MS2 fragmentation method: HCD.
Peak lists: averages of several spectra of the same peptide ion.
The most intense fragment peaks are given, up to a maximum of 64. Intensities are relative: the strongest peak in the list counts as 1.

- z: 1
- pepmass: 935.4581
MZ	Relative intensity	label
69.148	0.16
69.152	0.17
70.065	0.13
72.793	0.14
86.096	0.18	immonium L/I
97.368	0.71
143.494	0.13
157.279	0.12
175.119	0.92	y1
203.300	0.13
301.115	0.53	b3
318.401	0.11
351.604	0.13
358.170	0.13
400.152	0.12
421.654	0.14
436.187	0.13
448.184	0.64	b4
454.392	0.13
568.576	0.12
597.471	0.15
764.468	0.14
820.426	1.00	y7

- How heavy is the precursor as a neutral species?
  That works out to 934.451 Da: (m/z − 1.00728) × 1.

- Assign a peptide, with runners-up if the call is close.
  DGQFIAER - 99%

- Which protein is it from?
  Ribose import ATP-binding protein RbsA (rbsA, P04983), residues 216 to 223.